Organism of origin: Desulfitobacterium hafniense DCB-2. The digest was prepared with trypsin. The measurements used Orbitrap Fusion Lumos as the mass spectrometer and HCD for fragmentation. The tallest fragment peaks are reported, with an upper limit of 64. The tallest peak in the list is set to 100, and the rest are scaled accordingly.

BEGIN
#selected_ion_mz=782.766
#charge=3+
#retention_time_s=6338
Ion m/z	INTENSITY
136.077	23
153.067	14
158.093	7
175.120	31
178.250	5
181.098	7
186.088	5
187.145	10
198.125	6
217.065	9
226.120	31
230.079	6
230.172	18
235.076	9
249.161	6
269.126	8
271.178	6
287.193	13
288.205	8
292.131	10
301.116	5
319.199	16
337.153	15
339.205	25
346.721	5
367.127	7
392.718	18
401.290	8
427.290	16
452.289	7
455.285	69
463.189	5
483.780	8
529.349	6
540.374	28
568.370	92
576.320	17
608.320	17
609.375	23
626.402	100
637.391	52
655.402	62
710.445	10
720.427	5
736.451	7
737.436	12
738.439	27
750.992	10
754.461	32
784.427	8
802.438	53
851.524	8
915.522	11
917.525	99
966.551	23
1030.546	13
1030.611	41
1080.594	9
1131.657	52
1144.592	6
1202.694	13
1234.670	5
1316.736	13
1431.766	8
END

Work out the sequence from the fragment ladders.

Precursor neutral mass is 2345.276 Da (m/z 782.766, charge state 3+).

y ions: C-terminus first, starting mass water plus a proton (19.018):
y1 175.120: +156.102 = R
y2 288.205: +113.085 = L/I
y3 401.290: +113.085 = L/I
y4 529.349: +128.059 = Q
y5 626.402: +97.053 = P
y6 754.461: +128.059 = Q
y7 917.525: +163.064 = Y
y8 1030.611: +113.086 = L/I
y9 1131.657: +101.046 = T
y10 1202.694: +71.037 = A
y11 1316.736: +114.042 = N
y12 1431.766: +115.030 = D
Subtract the last y ion from the whole peptide (MH+): 914.52 = residues not identified by this step

The b ladder begins at 1.007 (a proton) and is read from the N-terminus:
b1 287.193: +286.186 = G with the terminal +229.16
b3 455.285: +168.092 = a gap that fits A + P (order open)
b4 568.370: +113.085 = L/I
b5 655.402: +87.032 = S
b6 802.438: +147.036 = M(+15.99)
b7 915.522: +113.084 = L/I
b8 1030.546: +115.024 = D
b9 1144.592: +114.046 = N

Partial sequence: [+229.1629]-G(168.092 Da)LSM[+15.9949]LDNATLYQPQLLR. Each L may be isoleucine.

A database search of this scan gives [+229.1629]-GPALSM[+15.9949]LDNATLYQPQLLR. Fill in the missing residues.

168.092 = PA (calculated 168.090)
Whole peptide: calculated 2345.262 Da, measured 2345.276.

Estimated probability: 99%
Peak assignments: 136.08 = Imm-Y, 158.09 = y1-NH3, 175.12 = y1, 186.09 = int. NA, 198.13 = int. QP-CO, 217.07 = int. SM[+15.9949]-H2O, 226.12 = int. QP, 230.08 = int. DN, 230.17 = intact tag, 235.08 = int. SM[+15.9949], 271.18 = y2-NH3, 287.19 = b1, 288.21 = y2, 292.13 = int. YQ, 301.12 = int. DNA, 339.21 = int. PQL, 401.29 = y3, 427.29 = a3, 452.29 = int. PQLL, 455.29 = b3, 463.19 = int. SM[+15.9949]LD, 529.35 = y4, 540.37 = a4, 568.37 = b4, 609.38 = y5-NH3, 626.40 = y5, 637.39 = b5-H2O, 655.40 = b5, 737.44 = y6-NH3, 738.44 = b6-CH4SO, 754.46 = y6, 784.43 = b6-H2O, 802.44 = b6, 851.52 = b7-CH4SO, 915.52 = b7, 917.53 = y7, 966.55 = b8-CH4SO, 1030.55 = b8, 1030.61 = y8, 1080.59 = b9-CH4SO, 1131.66 = y9, 1144.59 = b9, 1202.69 = y10, 1316.74 = y11, 1431.77 = y12